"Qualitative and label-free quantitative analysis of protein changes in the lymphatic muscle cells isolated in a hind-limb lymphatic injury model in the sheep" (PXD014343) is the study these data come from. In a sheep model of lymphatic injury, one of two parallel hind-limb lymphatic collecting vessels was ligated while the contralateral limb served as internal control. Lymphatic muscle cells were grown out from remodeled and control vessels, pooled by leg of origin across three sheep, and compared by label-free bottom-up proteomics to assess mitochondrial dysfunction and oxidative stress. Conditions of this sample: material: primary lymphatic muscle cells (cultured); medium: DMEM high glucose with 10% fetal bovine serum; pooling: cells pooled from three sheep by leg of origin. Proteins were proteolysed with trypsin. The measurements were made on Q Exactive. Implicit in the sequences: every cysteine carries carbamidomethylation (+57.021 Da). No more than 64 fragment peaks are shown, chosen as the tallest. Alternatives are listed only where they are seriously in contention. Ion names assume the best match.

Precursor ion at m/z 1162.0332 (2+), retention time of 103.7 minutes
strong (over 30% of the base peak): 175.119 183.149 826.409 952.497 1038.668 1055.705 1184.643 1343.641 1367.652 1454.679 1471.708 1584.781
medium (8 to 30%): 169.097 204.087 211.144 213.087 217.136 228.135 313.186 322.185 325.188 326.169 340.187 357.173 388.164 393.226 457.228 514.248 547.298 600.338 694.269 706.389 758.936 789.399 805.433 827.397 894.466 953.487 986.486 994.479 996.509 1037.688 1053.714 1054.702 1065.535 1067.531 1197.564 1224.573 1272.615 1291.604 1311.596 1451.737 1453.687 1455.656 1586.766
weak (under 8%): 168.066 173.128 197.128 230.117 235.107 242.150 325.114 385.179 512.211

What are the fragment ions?
175.119 is y1 +R, 322.185 is y2 +F, 393.226 is y3 +A, 805.433 is y7, 952.497 is y8 +F, 1067.531 is y9 +D, 1343.641 is y11 +FE, 1471.708 is y12 +Q, 1584.781 is y13 +I, 986.486 is y16^2+ +NCL, 1453.687 is y12-18, 1454.679 is y12-17, 388.164 is int NCL

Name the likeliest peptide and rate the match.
{"YGMNCLIQFEDFANINAFR": "very high, 99%"}

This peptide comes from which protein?
Malic enzyme 1 (ME1, A0AC11EHE7), residues 262 to 280 (shared; other genes: 1).

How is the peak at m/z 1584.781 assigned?
The signal at m/z 1584.781 corresponds to y13, namely the last 13 residues (IQFEDFANINAFR), charge 1+.

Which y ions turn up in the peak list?
y1, y2, y3, y7, y8, y9, y11, y12, y13 and y16.

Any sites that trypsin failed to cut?
No.